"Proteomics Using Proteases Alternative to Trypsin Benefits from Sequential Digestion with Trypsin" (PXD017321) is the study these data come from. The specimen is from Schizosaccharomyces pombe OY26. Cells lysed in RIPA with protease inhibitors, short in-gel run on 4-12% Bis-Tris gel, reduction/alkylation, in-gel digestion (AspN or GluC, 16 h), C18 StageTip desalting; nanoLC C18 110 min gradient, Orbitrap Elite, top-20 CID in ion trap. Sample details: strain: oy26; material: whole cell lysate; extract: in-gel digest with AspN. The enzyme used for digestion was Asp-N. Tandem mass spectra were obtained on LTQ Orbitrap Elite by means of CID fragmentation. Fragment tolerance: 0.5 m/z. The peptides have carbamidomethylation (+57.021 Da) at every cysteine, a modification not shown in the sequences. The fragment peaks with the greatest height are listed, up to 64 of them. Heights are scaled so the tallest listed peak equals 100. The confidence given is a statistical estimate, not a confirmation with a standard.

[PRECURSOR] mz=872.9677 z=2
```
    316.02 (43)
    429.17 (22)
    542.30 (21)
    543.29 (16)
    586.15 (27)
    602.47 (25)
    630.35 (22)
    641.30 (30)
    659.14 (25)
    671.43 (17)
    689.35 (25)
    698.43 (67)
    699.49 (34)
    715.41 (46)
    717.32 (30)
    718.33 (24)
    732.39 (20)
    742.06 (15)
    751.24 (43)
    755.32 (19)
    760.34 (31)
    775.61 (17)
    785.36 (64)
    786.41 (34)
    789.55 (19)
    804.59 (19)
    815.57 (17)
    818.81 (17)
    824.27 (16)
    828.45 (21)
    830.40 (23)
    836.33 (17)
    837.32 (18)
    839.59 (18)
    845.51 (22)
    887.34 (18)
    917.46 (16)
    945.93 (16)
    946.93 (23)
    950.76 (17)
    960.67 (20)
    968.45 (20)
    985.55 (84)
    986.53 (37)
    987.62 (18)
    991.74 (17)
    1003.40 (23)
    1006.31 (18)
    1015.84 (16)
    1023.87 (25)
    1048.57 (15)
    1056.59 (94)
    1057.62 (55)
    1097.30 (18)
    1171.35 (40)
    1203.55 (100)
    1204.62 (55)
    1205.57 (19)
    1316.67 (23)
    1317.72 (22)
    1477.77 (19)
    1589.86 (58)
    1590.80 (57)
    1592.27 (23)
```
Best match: DEALLFALSSGPKFLH (98%)
Mods: none
Error: +0.7 ppm
Matched intensity: 64%
Bonds covered: 11 of 15
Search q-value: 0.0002
Species: Schizosaccharomyces pombe
Residues whose order the peaks leave open: L8-S9, P12-L15
Peaks accounted for:
316.02 → b3
429.17 → b4
542.30 → b5
602.47 → y11 2+
641.30 → y5
659.14 → y12 2+
671.43 → b6-H2O
689.35 → b6
698.43 → y6
699.49 → y6 M+1
715.41 → y13 2+
732.39 → a7
742.06 → y14-H2O 2+
751.24 → y14 2+
760.34 → b7
785.36 → y7
786.41 → y7 M+1
815.57 → y15 2+
845.51 → a8
968.45 → y9-NH3
985.55 → y9
986.53 → y9 M+1
1056.59 → y10
1057.62 → y10 M+1
1203.55 → y11
1204.62 → y11 M+1
1316.67 → y12
1317.72 → y12 M+1
1589.86 → b15
1590.80 → b15 M+1